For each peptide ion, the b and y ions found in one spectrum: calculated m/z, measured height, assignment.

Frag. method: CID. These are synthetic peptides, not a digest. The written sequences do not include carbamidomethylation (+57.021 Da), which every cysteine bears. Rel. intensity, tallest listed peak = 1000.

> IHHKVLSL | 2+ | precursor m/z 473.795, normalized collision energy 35
mz 219.134 intens 80 y2+
mz 251.150 intens 690 b2+
mz 332.218 intens 20 y3+
mz 348.724 intens 40 y6++
mz 364.732 intens 120 b6++
mz 388.209 intens 70 b3+
mz 408.248 intens 360 b7++
mz 417.253 intens 640 y7++
mz 431.286 intens 20 y4+
mz 516.304 intens 10 b4+
mz 559.381 intens 100 y5+
mz 615.373 intens 50 b5+
mz 696.440 intens 1000 y6+
mz 728.457 intens 100 b6+
mz 815.489 intens 20 b7+
mz 833.499 intens 40 y7+

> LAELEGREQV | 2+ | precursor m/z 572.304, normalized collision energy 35
mz 185.128 intens 110 b2+
mz 246.145 intens 30 y2+
mz 314.171 intens 240 b3+
mz 359.180 intens 10 y6++
mz 375.187 intens 30 y3+
mz 415.722 intens 20 y7++
mz 427.255 intens 160 b4+
mz 449.735 intens 40 b8++
mz 480.243 intens 110 y8++
mz 513.764 intens 1000 b9++
mz 515.762 intens 40 y9++
mz 531.289 intens 60 y4+
mz 556.298 intens 270 b5+
mz 588.310 intens 630 y5+
mz 613.319 intens 30 b6+
mz 717.353 intens 500 y6+
mz 769.420 intens 120 b7+
mz 830.437 intens 260 y7+
mz 898.463 intens 110 b8+
mz 959.479 intens 160 y8+
mz 1026.521 intens 40 b9+
mz 1030.516 intens 20 y9+

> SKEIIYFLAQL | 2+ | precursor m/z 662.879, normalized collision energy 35
mz 216.134 intens 20 b2+
mz 260.160 intens 110 y2+
mz 331.198 intens 130 y3+
mz 345.177 intens 20 b3+
mz 441.242 intens 30 b7++
mz 444.282 intens 170 y4+
mz 458.261 intens 230 b4+
mz 497.784 intens 60 b8++
mz 533.303 intens 160 b9++
mz 571.345 intens 950 b5+
mz 591.350 intens 740 y5+
mz 597.332 intens 1000 b10++
mz 619.363 intens 300 y10++
mz 734.408 intens 760 b6+
mz 754.413 intens 960 y6+
mz 867.497 intens 240 y7+
mz 881.477 intens 430 b7+
mz 980.582 intens 30 y8+
mz 994.561 intens 370 b8+
mz 1065.598 intens 310 b9+
mz 1109.624 intens 40 y9+
mz 1193.656 intens 100 b10+

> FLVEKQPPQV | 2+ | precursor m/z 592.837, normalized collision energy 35
mz 261.160 intens 340 b2+
mz 343.198 intens 100 y3+
mz 360.228 intens 130 b3+
mz 440.250 intens 1000 y4+
mz 462.761 intens 310 y8++
mz 470.269 intens 10 b8++
mz 489.271 intens 140 b4+
mz 519.303 intens 50 y9++
mz 534.298 intens 320 b9++
mz 568.309 intens 100 y5+
mz 617.366 intens 110 b5+
mz 696.404 intens 240 y6+
mz 745.424 intens 790 b6+
mz 825.446 intens 450 y7+
mz 842.477 intens 70 b7+
mz 924.515 intens 590 y8+
mz 939.530 intens 80 b8+

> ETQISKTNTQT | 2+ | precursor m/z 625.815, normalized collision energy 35
mz 231.098 intens 50 b2+
mz 248.124 intens 60 y2+
mz 349.172 intens 40 y3+
mz 359.156 intens 140 b3+
mz 394.711 intens 10 b7++
mz 463.215 intens 80 y4+
mz 472.240 intens 230 b4+
mz 502.256 intens 380 b9++
mz 510.770 intens 280 y9++
mz 559.272 intens 140 b5+
mz 561.293 intens 200 y10++
mz 564.262 intens 100 y5+
mz 566.286 intens 550 b10++
mz 687.367 intens 50 b6+
mz 692.357 intens 230 y6+
mz 779.389 intens 1000 y7+
mz 788.415 intens 60 b7+
mz 892.473 intens 300 y8+
mz 902.458 intens 120 b8+
mz 1003.505 intens 190 b9+
mz 1020.532 intens 50 y9+

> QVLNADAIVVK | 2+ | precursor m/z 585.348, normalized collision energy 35
mz 228.134 intens 222 b2+
mz 246.181 intens 333 y2+
mz 322.703 intens 74 y6++
mz 341.218 intens 370 b3+
mz 345.250 intens 222 y3+
mz 358.221 intens 74 y7++
mz 415.243 intens 111 y8++
mz 455.261 intens 222 b4+
mz 458.334 intens 111 y4+
mz 471.785 intens 370 y9++
mz 521.319 intens 407 y10++
mz 526.298 intens 148 b5+
mz 529.371 intens 629 y5+
mz 641.325 intens 74 b6+
mz 644.398 intens 370 y6+
mz 715.435 intens 556 y7+
mz 825.446 intens 37 b8+
mz 829.478 intens 1000 y8+
mz 924.515 intens 259 b9+
mz 942.562 intens 333 y9+
mz 1023.583 intens 481 b10+
mz 1041.630 intens 185 y10+

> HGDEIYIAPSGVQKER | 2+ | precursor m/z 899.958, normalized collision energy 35
mz 310.115 intens 62 b3+
mz 432.257 intens 83 y3+
mz 439.157 intens 83 b4+
mz 450.217 intens 21 b8++
mz 486.267 intens 21 y9++
mz 542.259 intens 21 b10++
mz 552.241 intens 219 b5+
mz 560.315 intens 42 y4+
mz 570.770 intens 21 b11++
mz 620.304 intens 10 b12++
mz 624.341 intens 52 y11++
mz 659.383 intens 31 y5+
mz 680.883 intens 21 y12++
mz 684.333 intens 31 b13++
mz 715.305 intens 323 b6+
mz 716.405 intens 125 y6+
mz 745.404 intens 94 y13++
mz 748.381 intens 31 b14++
mz 803.437 intens 177 y7+
mz 812.902 intens 21 b15++
mz 828.389 intens 552 b7+
mz 831.428 intens 125 y15++
mz 971.527 intens 1000 y9+
mz 996.479 intens 21 b9+
mz 1083.510 intens 42 b10+
mz 1084.611 intens 427 y10+
mz 1239.600 intens 42 b12+
mz 1247.674 intens 562 y11+
mz 1360.758 intens 146 y12+
mz 1489.801 intens 125 y13+
mz 1495.754 intens 31 b14+
mz 1604.828 intens 52 y14+
mz 1624.797 intens 10 b15+
mz 1661.849 intens 31 y15+

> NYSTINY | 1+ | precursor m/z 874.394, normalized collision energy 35
mz 278.114 intens 264 b2+
mz 296.124 intens 132 y2+
mz 365.146 intens 76 b3+
mz 409.208 intens 113 y3+
mz 466.193 intens 132 b4+
mz 510.256 intens 170 y4+
mz 579.277 intens 1000 b5+
mz 597.288 intens 302 y5+
mz 693.320 intens 642 b6+
mz 760.351 intens 94 y6+

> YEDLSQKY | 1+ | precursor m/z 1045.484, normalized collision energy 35
mz 310.176 intens 30 y2+
mz 408.140 intens 260 b3+
mz 438.235 intens 50 y3+
mz 521.224 intens 100 b4+
mz 525.267 intens 170 y4+
mz 608.256 intens 120 b5+
mz 638.351 intens 290 y5+
mz 736.315 intens 350 b6+
mz 753.378 intens 350 y6+
mz 864.410 intens 480 b7+
mz 882.420 intens 1000 y7+

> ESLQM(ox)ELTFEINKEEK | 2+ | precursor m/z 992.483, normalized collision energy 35
mz 405.198 intens 143 y3+
mz 458.225 intens 71 b4+
mz 518.769 intens 143 y8++
mz 533.293 intens 214 y4+
mz 569.293 intens 143 y9++
mz 605.260 intens 71 b5+
mz 647.336 intens 571 y5+
mz 734.303 intens 71 b6+
mz 760.420 intens 571 y6+
mz 763.874 intens 71 y12++
mz 790.387 intens 71 b13++
mz 827.903 intens 428 y13++
mz 847.387 intens 214 b7+
mz 884.445 intens 500 y14++
mz 889.463 intens 571 y7+
mz 919.430 intens 428 b15++
mz 927.961 intens 428 y15++
mz 948.434 intens 929 b8+
mz 1036.531 intens 786 y8+
mz 1095.503 intens 71 b9+
mz 1137.579 intens 1000 y9+
mz 1224.545 intens 214 b10+
mz 1250.663 intens 714 y10+
mz 1337.629 intens 214 b11+
mz 1379.705 intens 500 y11+
mz 1526.741 intens 357 y12+
mz 1708.810 intens 286 b14+
mz 1837.852 intens 214 b15+

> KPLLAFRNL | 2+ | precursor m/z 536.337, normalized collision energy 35
mz 226.155 intens 140 b2+
mz 226.665 intens 30 b4++
mz 246.145 intens 20 y2+
mz 339.239 intens 90 b3+
mz 367.221 intens 20 y6++
mz 402.246 intens 70 y3+
mz 413.769 intens 80 b7++
mz 423.763 intens 20 y7++
mz 452.323 intens 180 b4+
mz 470.790 intens 170 b8++
mz 472.290 intens 510 y8++
mz 523.360 intens 90 b5+
mz 549.314 intens 300 y4+
mz 620.352 intens 710 y5+
mz 670.429 intens 50 b6+
mz 733.436 intens 810 y6+
mz 826.530 intens 30 b7+
mz 846.520 intens 560 y7+
mz 943.572 intens 1000 y8+

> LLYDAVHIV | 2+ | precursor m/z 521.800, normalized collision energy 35
mz 227.175 intens 330 b2+
mz 231.170 intens 70 y2+
mz 269.671 intens 60 y5++
mz 327.184 intens 50 y6++
mz 368.229 intens 120 y3+
mz 390.239 intens 330 b3+
mz 406.719 intens 250 b7++
mz 408.716 intens 340 y7++
mz 463.261 intens 620 b8++
mz 465.258 intens 180 y8++
mz 467.298 intens 110 y4+
mz 505.266 intens 200 b4+
mz 538.335 intens 60 y5+
mz 576.303 intens 40 b5+
mz 653.362 intens 210 y6+
mz 675.371 intens 50 b6+
mz 812.430 intens 310 b7+
mz 816.425 intens 1000 y7+
mz 925.514 intens 690 b8+
mz 929.509 intens 70 y8+

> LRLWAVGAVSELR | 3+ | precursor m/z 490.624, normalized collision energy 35
mz 175.119 intens 50 y1+
mz 252.642 intens 20 y4++
mz 270.192 intens 10 b2+
mz 288.203 intens 130 y2+
mz 302.177 intens 370 y5++
mz 320.700 intens 20 b5++
mz 337.695 intens 40 y6++
mz 366.206 intens 240 y7++
mz 370.234 intens 220 b6++
mz 383.277 intens 20 b3+
mz 398.745 intens 130 b7++
mz 415.740 intens 210 y8++
mz 417.246 intens 260 y3+
mz 434.264 intens 700 b8++
mz 451.259 intens 50 y9++
mz 483.798 intens 430 b9++
mz 504.278 intens 1000 y4+
mz 527.314 intens 390 b10++
mz 544.298 intens 10 y10++
mz 569.356 intens 30 b4+
mz 591.835 intens 170 b11++
mz 600.840 intens 30 y11++
mz 603.346 intens 440 y5+
mz 640.393 intens 80 b5+
mz 648.377 intens 180 b12++
mz 674.383 intens 70 y6+
mz 678.891 intens 50 y12++
mz 731.405 intens 210 y7+
mz 739.461 intens 190 b6+
mz 796.483 intens 70 b7+
mz 867.520 intens 230 b8+

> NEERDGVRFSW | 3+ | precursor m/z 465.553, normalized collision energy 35
mz 205.097 intens 110 y1+
mz 244.093 intens 80 b2+
mz 292.129 intens 30 y2+
mz 322.635 intens 10 b5++
mz 351.146 intens 10 b6++
mz 376.198 intens 10 y6++
mz 400.680 intens 30 b7++
mz 439.198 intens 90 y3+
mz 478.731 intens 40 b8++
mz 511.762 intens 60 y8++
mz 552.265 intens 40 b9++
mz 576.283 intens 1000 y9++
mz 595.299 intens 390 y4+
mz 640.805 intens 230 y10++
mz 694.367 intens 10 y5+